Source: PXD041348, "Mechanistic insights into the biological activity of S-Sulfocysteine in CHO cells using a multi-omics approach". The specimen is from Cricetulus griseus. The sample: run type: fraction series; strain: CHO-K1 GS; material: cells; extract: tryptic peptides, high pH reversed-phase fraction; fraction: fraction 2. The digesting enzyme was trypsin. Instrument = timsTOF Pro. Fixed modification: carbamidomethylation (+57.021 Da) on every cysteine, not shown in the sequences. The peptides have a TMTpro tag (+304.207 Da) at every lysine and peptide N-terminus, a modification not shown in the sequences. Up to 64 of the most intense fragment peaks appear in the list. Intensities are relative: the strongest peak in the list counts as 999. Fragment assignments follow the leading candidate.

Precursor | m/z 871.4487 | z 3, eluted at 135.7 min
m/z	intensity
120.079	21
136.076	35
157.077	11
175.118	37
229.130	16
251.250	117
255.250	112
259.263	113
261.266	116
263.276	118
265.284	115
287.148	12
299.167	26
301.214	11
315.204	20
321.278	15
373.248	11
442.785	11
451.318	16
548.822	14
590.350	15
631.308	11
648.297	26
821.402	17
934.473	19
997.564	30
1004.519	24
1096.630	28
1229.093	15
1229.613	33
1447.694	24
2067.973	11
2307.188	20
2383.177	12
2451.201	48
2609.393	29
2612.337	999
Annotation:
- y1 +R, 175.12
- y12, 1447.69
- b17, 2307.19
- precursor, 2612.34
- imm. Y, 136.08
Putative peptide: IQYELVDISQDNALRDEMR
Assignment confidence: tentative, 60%
Measured neutral mass: 2611.324 Da